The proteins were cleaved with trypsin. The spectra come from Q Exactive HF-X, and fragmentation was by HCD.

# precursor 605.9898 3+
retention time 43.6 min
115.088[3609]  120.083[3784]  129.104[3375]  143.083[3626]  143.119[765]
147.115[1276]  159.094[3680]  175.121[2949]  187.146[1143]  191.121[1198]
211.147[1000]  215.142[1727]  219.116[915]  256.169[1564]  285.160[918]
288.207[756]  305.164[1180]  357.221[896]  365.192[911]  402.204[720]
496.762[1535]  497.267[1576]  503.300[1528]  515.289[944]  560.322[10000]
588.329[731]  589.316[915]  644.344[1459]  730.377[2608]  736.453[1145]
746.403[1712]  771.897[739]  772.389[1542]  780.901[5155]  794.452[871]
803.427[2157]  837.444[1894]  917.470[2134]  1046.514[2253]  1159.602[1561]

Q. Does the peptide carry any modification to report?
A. No, nothing to report.

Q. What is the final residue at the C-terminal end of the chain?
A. R, that is, arginine.

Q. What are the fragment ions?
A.
  115.088 a2
  143.083 b2
  159.094 imm. W
  175.121 y1
  187.146 int LT-CO
  215.142 int LT
  256.169 b3
  288.207 y2
  357.221 b4
  365.192 y6-NH3²⁺
  402.204 int TGDK
  503.300 y4
  560.322 y5
  730.377 y13²⁺
  746.403 y6
  771.897 y14-H2O²⁺
  772.389 y14-NH3²⁺
  780.901 y14²⁺
  803.427 y7
  837.444 y15²⁺
  917.470 y8
  1046.514 y9
  1159.602 y10

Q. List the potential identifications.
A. AALTGDKLENGWGSQIR [very strong, 99%]